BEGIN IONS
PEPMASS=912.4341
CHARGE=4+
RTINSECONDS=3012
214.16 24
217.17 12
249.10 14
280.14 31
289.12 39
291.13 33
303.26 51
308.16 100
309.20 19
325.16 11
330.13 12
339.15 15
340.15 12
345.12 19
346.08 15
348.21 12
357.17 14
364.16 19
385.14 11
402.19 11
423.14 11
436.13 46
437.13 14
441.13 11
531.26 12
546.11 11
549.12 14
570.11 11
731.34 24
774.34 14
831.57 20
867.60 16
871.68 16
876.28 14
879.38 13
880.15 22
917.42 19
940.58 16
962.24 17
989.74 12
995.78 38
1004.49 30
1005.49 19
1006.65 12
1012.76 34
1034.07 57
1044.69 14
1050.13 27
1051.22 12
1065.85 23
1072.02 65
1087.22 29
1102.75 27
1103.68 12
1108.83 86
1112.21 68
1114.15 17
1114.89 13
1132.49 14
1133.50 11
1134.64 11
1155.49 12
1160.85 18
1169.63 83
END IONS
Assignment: FC[Carbamidomethyl]QLDTM[Oxidation]VTVVDANRFWHDYQSGESLLDRK
Certainty: 90%
Mods: carbamidomethylation on C2 and oxidation on M7
Molecular formula: C159H240N44O51S2
Bond coverage: 10 of 29
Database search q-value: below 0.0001
Protein match: Zinc chaperone YciC (yciC, P94400)
Species: Bacillus subtilis
Measured neutral mass: 3645.707 Da
Ions assigned:
280.14,a2
303.26,y2
308.16,b2
436.13,b3
437.13,b3 isotope
531.26,y4
549.12,b4
731.34,y6
867.60,y14²⁺
917.42,y8
1004.49,y9
1005.49,y9 isotope
1114.15,y28³⁺
1132.49,y10
1133.50,y10 isotope

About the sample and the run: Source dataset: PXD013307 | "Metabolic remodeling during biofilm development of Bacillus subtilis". The sample was prepared from Bacillus subtilis subsp. subtilis NCIB 3610 = ATCC 6051 = DSM 10. The sample: strain: NCIB 3610; material: pellicle biofilm cells; time: 28 h. The protease here was trypsin. The peptide ions were fragmented by HCD. Fragment m/z values are accurate only to about 0.5.